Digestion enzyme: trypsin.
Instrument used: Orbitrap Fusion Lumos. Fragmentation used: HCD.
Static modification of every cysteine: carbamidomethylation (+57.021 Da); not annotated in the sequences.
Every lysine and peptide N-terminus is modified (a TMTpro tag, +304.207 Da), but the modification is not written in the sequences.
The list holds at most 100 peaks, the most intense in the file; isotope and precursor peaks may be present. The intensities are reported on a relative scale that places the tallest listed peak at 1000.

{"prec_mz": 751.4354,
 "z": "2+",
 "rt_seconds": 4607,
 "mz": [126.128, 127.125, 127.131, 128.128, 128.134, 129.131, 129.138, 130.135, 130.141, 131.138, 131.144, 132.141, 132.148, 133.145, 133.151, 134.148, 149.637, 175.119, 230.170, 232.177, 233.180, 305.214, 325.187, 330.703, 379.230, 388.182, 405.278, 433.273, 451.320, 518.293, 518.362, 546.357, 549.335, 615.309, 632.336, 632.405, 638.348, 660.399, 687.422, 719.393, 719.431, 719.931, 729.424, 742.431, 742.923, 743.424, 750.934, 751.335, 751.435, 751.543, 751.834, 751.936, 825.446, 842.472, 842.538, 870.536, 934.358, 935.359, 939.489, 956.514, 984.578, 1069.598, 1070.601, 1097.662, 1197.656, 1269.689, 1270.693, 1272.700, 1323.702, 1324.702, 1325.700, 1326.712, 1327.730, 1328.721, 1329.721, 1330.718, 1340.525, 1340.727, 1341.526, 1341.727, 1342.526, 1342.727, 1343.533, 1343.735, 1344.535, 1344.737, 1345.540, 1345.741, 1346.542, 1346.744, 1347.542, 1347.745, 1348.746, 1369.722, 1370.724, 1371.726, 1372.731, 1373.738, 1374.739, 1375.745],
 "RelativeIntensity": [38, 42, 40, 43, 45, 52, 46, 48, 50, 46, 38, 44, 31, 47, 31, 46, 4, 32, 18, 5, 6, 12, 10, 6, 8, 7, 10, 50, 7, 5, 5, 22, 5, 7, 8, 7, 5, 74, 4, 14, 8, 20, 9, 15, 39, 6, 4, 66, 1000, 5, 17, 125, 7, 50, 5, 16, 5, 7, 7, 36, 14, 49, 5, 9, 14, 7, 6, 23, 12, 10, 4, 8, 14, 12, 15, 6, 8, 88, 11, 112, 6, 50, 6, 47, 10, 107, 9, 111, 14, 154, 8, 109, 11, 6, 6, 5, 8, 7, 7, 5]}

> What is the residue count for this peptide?
A total of 10 residues.

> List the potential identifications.
- QLNPINLTER, very strong, 99%

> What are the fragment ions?
parent 2+: 751.44
parent 2+ 13C: 751.94
b3: 660.40
tag reporter: 129.13
b1: 433.27
y7: 842.47
tag reporter: 130.14
y9: 1069.60
tag reporter: 130.14
tag reporter: 133.15
tag reporter: 129.14
tag reporter: 134.15
tag reporter: 131.14
tag reporter: 128.13
tag reporter: 132.14
tag reporter: 128.13
tag reporter: 127.13
tag reporter: 127.13
parent-NH3 2+: 742.92
tag reporter: 131.14
tag reporter: 126.13
y8: 956.51
y1: 175.12
tag reporter: 133.15
tag reporter: 132.15
b2: 546.36
b5: 870.54
parent-H2O 2+: 742.43
b6: 984.58
intact tag: 305.21
internal LNP: 325.19
a1: 405.28
b7: 1097.66
y5: 632.34
y8-NH3: 939.49
a3: 632.41
y7-NH3: 825.45
y5-NH3: 615.31
y3-NH3: 388.18
parent-NH3 2+ 13C: 743.42
y4: 518.29
a2: 518.36
y9 13C: 1070.60
a5: 842.54

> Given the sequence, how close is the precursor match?
Calculation gives m/z 751.4365, hence an error of -1.5 ppm.